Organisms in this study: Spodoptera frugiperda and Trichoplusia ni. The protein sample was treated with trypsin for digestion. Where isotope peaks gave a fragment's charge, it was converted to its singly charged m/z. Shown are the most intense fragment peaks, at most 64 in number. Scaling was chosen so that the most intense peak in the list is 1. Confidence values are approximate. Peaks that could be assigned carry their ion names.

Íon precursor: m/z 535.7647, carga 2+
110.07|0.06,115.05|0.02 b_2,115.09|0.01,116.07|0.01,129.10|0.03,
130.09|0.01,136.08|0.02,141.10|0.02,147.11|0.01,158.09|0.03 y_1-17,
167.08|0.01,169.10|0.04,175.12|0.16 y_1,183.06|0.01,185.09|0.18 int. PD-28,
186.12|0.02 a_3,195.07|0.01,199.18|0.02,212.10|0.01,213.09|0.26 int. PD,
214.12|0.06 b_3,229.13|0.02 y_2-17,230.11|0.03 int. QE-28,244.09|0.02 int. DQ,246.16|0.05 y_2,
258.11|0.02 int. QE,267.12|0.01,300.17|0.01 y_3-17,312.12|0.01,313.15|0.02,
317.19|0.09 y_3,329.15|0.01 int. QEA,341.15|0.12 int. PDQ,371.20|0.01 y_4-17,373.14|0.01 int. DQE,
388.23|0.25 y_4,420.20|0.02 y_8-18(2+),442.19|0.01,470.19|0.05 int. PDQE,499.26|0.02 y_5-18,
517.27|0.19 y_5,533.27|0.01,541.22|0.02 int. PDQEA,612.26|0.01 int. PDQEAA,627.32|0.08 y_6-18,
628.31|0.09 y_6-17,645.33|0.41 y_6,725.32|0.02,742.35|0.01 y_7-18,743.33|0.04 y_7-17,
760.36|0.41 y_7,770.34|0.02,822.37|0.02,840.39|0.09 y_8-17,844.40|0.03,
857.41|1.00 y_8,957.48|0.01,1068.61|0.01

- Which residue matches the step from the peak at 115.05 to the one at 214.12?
  The peaks are 99.07 apart, matching valine (V) with residue mass 99.07.

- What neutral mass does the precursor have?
  M = (m/z − 1.00728) × 2 = 1069.515 Da.

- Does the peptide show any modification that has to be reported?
  The answer is no.

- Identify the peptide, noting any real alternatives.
  GGVPDQEAAAR (99%)

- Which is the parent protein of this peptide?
  Guanine nucleotide-binding protein-like 3 homolog (LOC118281266, A0A2H1W0I7, Spodoptera frugiperda), residues 393 to 403.